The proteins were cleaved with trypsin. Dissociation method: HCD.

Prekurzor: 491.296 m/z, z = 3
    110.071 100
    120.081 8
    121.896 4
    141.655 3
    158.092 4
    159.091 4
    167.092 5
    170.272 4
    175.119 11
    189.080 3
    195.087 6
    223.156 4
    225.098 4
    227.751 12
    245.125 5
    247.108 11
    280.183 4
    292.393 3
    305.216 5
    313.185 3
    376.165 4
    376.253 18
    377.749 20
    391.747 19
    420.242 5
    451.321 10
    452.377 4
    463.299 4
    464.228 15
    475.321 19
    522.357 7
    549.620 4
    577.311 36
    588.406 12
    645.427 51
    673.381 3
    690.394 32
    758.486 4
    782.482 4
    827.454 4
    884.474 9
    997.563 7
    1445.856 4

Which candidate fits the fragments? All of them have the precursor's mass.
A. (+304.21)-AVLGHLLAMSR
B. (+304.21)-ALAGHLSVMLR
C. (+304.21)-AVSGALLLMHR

(A)
Matched b and y fragment ions: 13 for A, 2 for B and 5 for C.

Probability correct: 99%
Assignments:
175.119  y1
464.228  y4
577.311  y5
690.394  y6
827.454  y7
884.474  y8
997.563  y9
376.253  b1
475.321  b2
588.406  b3
645.427  b4
782.482  b5
391.747  b5++
158.092  y1-NH3
245.125  y2-NH3
376.165  y3-NH3
673.381  y6-NH3
167.092  int GH-CO
195.087  int GH
110.071  imm(H)
305.216  intact tag